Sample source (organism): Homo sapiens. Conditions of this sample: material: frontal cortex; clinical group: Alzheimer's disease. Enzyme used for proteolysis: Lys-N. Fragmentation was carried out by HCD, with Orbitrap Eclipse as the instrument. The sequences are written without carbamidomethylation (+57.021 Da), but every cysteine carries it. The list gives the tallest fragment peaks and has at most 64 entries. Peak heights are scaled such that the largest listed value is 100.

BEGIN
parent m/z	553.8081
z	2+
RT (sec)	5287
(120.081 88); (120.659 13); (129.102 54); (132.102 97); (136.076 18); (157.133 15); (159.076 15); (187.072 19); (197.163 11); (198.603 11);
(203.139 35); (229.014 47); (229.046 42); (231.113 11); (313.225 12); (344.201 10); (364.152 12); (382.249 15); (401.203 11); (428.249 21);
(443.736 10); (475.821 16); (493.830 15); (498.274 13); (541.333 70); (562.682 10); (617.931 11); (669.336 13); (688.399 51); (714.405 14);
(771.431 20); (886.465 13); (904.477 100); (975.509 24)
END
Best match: KAIDLFTDAI
Certainty: almost certain
Formula: C51H83N11O16
Calculated monoisotopic mass: 1105.6019 Da
Mass error: -0.3 ppm
Intensity explained: 64%
Cleavages seen: 6 of 9
Order not fixed by the main ion series: K1-I3, T7-D8
Ion assignments:
120.08,F immonium
132.10,y1
159.08,int DA-CO
187.07,int DA
203.14,y2
313.23,b3
364.15,int FTD
401.20,y4-H2O
428.25,b4
443.74,b8-H2O(2+)
541.33,b5
688.40,b6
771.43,b7-H2O
886.47,b8-H2O
904.48,b8
975.51,b9